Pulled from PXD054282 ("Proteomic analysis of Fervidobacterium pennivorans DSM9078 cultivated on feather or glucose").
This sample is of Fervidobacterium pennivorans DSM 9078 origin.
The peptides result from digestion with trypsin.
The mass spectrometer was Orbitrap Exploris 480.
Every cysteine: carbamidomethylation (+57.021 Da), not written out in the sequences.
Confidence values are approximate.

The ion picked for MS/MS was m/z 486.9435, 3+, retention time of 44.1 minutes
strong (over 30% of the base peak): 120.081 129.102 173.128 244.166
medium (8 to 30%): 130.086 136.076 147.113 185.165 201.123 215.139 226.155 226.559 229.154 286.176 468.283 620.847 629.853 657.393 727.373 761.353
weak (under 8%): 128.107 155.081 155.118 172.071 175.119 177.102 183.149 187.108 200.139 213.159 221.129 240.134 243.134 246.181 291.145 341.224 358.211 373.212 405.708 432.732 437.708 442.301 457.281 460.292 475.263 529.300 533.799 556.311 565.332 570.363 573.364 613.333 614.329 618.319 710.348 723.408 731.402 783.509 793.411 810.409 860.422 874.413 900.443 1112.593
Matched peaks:
* 173.128 = a2
* 129.102 = y1-H2O
* 629.853 = y10^2+
* 147.113 = y1
* 229.154 = y2-NH3
* 130.086 = y1-NH3
* 201.123 = b2
* 620.847 = y10-H2O^2+
* 565.332 = y9^2+
* 246.181 = y2
Likeliest peptide: SIEEEKLRDLVK
Est. probability: 90%
Mods: none
Formula: C63H111N17O22
Monoisotopic mass: 1457.8090 Da
Bond coverage: 4 of 11
Protein: Uncharacterized protein (Ferpe_1333, H9UD17)
Position in protein: 148-159
Observed mass: 1457.809 Da